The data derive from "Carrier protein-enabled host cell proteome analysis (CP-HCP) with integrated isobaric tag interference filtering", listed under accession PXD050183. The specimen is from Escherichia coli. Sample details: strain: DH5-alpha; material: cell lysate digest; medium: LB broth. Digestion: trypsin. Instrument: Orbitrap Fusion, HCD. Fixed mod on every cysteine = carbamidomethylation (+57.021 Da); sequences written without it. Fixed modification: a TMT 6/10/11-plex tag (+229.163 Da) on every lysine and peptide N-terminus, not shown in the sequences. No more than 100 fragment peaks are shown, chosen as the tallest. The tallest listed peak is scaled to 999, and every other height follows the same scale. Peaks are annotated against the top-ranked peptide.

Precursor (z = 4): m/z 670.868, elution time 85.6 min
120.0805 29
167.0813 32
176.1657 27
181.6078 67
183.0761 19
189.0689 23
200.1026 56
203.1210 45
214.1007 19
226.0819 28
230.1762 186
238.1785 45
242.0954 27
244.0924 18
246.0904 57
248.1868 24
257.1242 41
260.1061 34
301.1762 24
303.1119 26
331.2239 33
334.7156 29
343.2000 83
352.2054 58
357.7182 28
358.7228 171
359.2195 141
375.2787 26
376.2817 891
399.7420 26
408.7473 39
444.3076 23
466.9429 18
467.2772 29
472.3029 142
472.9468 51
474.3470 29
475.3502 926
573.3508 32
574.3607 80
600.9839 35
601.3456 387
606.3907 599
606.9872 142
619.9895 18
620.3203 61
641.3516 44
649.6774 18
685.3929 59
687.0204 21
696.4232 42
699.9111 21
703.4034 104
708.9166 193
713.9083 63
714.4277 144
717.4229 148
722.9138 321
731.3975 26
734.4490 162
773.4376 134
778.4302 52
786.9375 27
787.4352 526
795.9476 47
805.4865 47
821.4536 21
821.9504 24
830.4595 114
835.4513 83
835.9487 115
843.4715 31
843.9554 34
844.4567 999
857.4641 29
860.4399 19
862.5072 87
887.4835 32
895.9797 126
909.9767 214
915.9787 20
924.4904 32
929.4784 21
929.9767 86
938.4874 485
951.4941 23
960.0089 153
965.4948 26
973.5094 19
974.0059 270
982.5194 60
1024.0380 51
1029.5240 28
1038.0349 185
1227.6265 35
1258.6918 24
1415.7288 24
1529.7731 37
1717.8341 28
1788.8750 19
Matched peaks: 120.08 [imm. F], 189.07 [internal MG], 200.10 [internal AQ], 226.08 [internal EN-H2O], 238.18 [y2++], 244.09 [internal EN], 246.09 [internal NM], 257.12 [internal GAQ], 260.11 [internal QM], 303.11 [internal NMG], 331.22 [a1], 359.22 [b1], 376.28 [y1], 444.31 [a2], 472.30 [b2], 475.35 [y2], 573.35 [a3], 601.35 [b3], 606.39 [y3], 696.42 [b4-H2O], 713.91 [b8-H2O++], 714.43 [b4], 717.42 [y4-NH3], 722.91 [b8++], 731.40 [internal ED(-h2o)KF], 734.45 [y4], 778.43 [b9-H2O++], 787.44 [b9++], 805.49 [y5], 835.45 [b10-H2O++], 835.95 [b10-NH3++], 843.47 [b5], 844.46 [b10++], 862.51 [y6], 909.98 [b11++], 929.48 [b12-H2O++], 929.98 [b12-NH3++], 938.49 [b12++], 965.49 [b13-NH3++], 974.01 [b13++], 1029.52 [b14-NH3++], 1038.03 [b14++]
Match: EIELED(-h2o)KFENMGAQMVK [0.80]
Measured neutral mass: 2679.443 Da